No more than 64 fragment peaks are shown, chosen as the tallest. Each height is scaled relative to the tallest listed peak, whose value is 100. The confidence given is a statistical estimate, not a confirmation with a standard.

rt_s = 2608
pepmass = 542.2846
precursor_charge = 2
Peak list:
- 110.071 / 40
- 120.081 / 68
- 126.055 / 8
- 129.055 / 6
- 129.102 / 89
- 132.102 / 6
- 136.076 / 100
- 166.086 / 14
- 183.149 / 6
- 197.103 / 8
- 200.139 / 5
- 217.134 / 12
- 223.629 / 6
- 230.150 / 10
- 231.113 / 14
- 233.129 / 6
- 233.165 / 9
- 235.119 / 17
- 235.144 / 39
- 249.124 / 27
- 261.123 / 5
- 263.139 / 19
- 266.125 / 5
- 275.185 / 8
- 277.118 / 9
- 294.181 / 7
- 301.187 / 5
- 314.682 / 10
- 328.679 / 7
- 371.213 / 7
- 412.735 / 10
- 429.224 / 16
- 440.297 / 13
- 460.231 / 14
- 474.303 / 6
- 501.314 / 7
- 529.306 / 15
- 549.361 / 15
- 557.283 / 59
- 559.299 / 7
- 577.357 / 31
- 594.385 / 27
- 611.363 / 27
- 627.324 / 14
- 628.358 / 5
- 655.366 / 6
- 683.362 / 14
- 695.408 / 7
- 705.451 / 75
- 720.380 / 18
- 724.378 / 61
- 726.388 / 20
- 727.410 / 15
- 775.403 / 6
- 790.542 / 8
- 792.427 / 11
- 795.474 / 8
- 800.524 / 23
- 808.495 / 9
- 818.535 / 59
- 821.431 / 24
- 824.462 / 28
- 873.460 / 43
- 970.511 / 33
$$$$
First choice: VYPPPHQVF
ID confidence: probable, 95%
Calculated mass: 1082.5549 Da
Precursor mass error: -0.2 ppm
Intensity explained: 37%
Bond coverage: 4 of 8
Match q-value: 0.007
Species: Homo sapiens
Measured neutral mass: 1082.555 Da
Residues whose order the peaks leave open: V1-Y2, P5-V8
Fragment ions: {"y1 +F": 166.09, "y5": 627.32, "y6 +P": 724.38, "y7 +P": 821.43, "b2 +VY": 263.14, "a2": 235.14, "int PPPH": 429.22, "int PPHQ": 460.23, "int PPPHQ": 557.28, "int PPHQV": 559.30, "immonium H": 110.07, "immonium F": 120.08, "immonium Y": 136.08}

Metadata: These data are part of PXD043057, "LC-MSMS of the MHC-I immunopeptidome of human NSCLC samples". The sample was prepared from Homo sapiens. These peptides were analyzed without prior protease digestion. Acquired on orbitrap.